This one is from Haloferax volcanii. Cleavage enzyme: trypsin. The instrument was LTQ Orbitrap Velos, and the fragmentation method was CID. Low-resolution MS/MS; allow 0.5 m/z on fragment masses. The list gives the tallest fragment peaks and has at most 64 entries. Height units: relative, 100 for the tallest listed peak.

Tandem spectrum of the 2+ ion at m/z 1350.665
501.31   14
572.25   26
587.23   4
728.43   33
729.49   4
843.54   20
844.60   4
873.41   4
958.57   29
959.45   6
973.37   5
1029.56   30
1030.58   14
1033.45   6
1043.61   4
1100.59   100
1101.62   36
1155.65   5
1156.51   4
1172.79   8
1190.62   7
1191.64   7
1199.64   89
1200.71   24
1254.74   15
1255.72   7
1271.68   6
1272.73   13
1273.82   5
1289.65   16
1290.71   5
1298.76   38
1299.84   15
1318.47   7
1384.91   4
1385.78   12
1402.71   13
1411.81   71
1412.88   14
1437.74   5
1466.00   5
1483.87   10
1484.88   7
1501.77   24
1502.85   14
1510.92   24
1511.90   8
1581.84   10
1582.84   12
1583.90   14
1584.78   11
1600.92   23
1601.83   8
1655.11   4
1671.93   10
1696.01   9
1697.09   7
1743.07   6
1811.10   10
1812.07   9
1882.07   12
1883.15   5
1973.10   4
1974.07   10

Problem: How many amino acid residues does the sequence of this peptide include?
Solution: Residues: 27.

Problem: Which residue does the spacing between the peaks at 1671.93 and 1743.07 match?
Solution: That is a gap of 71.14, so it matches alanine (A) (residue mass 71.04).

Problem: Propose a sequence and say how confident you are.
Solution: {"NM[+15.9949]ITGASQADNAVLVVAADDGVAPQTR": "confident, 99%"}

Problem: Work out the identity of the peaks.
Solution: [(501.31, "y4+"), (572.25, "y5+"), (587.23, "b6-NH3+"), (728.43, "y7+"), (729.49, "y7+ iso1"), (843.54, "y8+"), (844.60, "y8+ iso1"), (873.41, "b9-NH3+"), (958.57, "y9+"), (959.45, "y9+ iso1"), (1029.56, "y10+"), (1030.58, "y10+ iso1"), (1100.59, "y11+"), (1101.62, "y11+ iso1"), (1190.62, "b12+"), (1199.64, "y12+"), (1200.71, "y12+ iso1"), (1271.68, "b13-H2O+"), (1289.65, "b13+"), (1290.71, "b13+ iso1"), (1298.76, "y13+"), (1299.84, "y13+ iso1"), (1385.78, "b14-NH3+"), (1402.71, "b14+"), (1411.81, "y14+"), (1412.88, "y14+ iso1"), (1483.87, "b15-H2O+"), (1501.77, "b15+"), (1502.85, "b15+ iso1"), (1510.92, "y15+"), (1511.90, "y15+ iso1"), (1581.84, "y16+"), (1582.84, "b16-H2O+"), (1583.90, "b16-NH3+"), (1584.78, "b16-NH3+ iso1"), (1600.92, "b16+"), (1601.83, "b16+ iso1"), (1671.93, "b17+"), (1696.01, "y17+"), (1697.09, "y17+ iso1"), (1743.07, "b18+"), (1811.10, "y18+"), (1812.07, "y18+ iso1"), (1882.07, "y19+"), (1883.15, "y19+ iso1"), (1973.10, "b20+")]